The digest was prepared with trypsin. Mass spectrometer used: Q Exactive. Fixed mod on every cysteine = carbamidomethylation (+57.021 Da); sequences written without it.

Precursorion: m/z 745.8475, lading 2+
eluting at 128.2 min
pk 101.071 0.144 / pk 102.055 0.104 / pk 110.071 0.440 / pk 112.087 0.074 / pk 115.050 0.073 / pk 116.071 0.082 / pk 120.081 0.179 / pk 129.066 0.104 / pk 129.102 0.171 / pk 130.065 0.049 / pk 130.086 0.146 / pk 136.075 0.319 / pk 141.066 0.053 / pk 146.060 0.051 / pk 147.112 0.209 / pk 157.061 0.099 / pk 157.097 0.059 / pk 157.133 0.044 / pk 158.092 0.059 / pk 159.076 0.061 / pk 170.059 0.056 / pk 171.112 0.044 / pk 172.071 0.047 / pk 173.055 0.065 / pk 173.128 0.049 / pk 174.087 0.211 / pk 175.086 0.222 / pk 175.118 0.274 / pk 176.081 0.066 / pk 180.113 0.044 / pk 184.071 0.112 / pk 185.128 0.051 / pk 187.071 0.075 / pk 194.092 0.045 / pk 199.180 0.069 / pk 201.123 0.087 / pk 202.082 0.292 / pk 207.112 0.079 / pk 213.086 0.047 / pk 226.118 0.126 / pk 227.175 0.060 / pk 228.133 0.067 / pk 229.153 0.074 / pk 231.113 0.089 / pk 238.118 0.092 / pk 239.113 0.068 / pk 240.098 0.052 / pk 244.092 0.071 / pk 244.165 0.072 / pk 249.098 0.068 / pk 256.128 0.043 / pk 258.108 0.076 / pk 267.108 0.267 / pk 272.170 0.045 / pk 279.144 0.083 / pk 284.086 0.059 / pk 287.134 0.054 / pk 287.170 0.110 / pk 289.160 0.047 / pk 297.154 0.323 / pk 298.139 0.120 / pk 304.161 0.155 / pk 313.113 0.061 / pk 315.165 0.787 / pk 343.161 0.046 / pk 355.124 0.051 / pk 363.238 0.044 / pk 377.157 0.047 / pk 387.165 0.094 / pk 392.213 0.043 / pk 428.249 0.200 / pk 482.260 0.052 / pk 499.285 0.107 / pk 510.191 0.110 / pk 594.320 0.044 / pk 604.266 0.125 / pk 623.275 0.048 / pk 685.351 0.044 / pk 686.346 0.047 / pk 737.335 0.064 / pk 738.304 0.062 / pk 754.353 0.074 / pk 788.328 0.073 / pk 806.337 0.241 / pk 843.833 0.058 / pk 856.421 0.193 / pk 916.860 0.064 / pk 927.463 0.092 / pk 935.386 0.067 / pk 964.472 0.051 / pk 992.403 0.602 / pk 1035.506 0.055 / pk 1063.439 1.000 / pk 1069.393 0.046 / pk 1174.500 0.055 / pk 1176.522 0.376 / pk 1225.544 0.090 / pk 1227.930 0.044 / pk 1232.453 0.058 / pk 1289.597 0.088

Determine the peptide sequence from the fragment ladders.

Precursor at m/z 745.8475 and 2+, hence neutral mass 1489.680 Da.

Take water plus a proton (19.018) as the start and read the y series from the C-terminus:
y1 175.118: +156.100 = R
y2 304.161: +129.043 = E
y(n) 604.266: +300.105 = maybe H + Y, or N + W; order not shown
y(n) 806.337: +202.071 = maybe A + M, or D + S; order not shown
y(n) 935.386: +129.049 = E
y(n) 992.403: +57.017 = G
y(n) 1063.439: +71.036 = A
y(n) 1176.522: +113.083 = L/I
y(n) 1289.597: +113.075 = L/I
Whole peptide (MH+) minus the last y ion: 201.09 = maybe N + S; order not shown

b series, N-terminal residue first, counted from a proton (1.007):
b2 202.082: +201.075 = maybe N + S; order not shown
b3 315.165: +113.083 = L/I
b4 428.249: +113.084 = L/I
b5 499.285: +71.036 = A
b(n) 685.351: +186.066 = maybe W, or A + D, or E + G; order not shown

These steps get as far as [201.075]LLAGE[202.071][300.105]ER, leaving the gaps open. Each L may be isoleucine.

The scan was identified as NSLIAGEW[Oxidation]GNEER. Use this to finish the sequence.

Gap 201.075 -> NS (201.075)
Gap 202.071 -> W[Oxidation] (202.074)
Gap 300.105 -> GNE (300.107)
Total: 1489.680 Da calculated, 1489.680 Da from the precursor.

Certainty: 90%
Fragment ions: {"y(1)": 175.118, "y(2)": 304.161, "y(5)": 604.266, "y(6)": 806.337, "y(7)": 935.386, "y(8)": 992.403, "y(9)": 1063.439, "y(10)": 1176.522, "y(11)": 1289.597, "b(2)": 202.082, "b(3)": 315.165, "b(4)": 428.249, "b(5)": 499.285, "b(7)": 685.351, "y(1)-17": 158.092, "y(2)-17": 287.134, "y(6)-18": 788.328, "b(2)-18": 184.071, "b(3)-18": 297.154, "b(3)-17": 298.139, "b(5)-17": 482.260, "a(2)": 174.087, "a(3)": 287.170, "precursor-17^2+": 737.335, "internal-AG-28": 101.071, "internal-AG": 129.066, "internal-IA-28": 157.133, "internal-GE-28": 159.076, "internal-GN": 172.071, "internal-SL-28": 173.128, "internal-IA": 185.128, "internal-GE": 187.071, "internal-LI-28": 199.180, "internal-SL": 201.123, "internal-LI": 227.175, "internal-AGE-18": 240.098, "internal-NE": 244.092, "internal-AGE": 258.108, "Imm-E": 102.055, "Imm-R-17": 112.087}